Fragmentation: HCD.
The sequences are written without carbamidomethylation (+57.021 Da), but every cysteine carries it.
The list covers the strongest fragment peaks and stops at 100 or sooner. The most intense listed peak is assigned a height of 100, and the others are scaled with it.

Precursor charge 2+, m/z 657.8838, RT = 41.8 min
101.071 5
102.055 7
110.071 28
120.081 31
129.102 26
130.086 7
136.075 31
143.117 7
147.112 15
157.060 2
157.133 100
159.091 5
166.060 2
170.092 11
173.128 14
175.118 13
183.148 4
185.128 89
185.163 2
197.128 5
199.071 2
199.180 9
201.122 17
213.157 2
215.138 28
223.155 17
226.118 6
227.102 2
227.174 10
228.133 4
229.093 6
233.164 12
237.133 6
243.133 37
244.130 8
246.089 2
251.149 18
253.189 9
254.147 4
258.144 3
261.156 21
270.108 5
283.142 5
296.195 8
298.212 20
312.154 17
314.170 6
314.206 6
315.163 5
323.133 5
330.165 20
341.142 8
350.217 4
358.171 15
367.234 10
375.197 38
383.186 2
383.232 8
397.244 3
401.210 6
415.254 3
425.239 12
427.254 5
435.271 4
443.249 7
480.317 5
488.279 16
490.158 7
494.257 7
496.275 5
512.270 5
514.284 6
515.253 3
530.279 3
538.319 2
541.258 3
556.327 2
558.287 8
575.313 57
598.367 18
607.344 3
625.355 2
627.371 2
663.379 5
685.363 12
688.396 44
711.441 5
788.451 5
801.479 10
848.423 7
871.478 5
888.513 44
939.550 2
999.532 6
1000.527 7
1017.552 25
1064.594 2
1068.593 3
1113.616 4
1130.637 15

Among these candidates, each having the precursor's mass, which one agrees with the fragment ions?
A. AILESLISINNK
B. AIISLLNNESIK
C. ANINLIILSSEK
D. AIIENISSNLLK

Candidate A, AILESLISINNK.

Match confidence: almost certain, 99%
Peaks accounted for: 157.133 -> a2, 185.128 -> b2, 575.313 -> y5, 888.513 -> y8, 688.396 -> y6, 375.197 -> y3, 243.133 -> internal LE, 215.138 -> internal LE-CO, 129.102 -> y1-H2O, 1017.552 -> y9, 261.156 -> y2, 298.212 -> b3, 330.165 -> internal LES, 312.154 -> internal LES-H2O, 201.122 -> internal SL, 488.279 -> y4, 147.112 -> y1, 358.171 -> y3-NH3, 1130.637 -> y10, 173.128 -> internal SL-CO, 801.479 -> y7, 227.174 -> internal IL, 199.180 -> internal IL-CO, 244.130 -> y2-NH3, 558.287 -> y5-NH3, 296.195 -> internal SLI-H2O, 443.249 -> internal ILES, 130.086 -> y1-NH3, 102.055 -> imm. E, 1000.527 -> y9-NH3, 514.284 -> b5, 229.093 -> internal NN, 314.206 -> internal SLI, 496.275 -> b5-H2O, 427.254 -> b4, 871.478 -> y8-NH3, 315.163 -> internal SIN, 228.133 -> internal IN, 1113.616 -> y10-NH3, 627.371 -> b6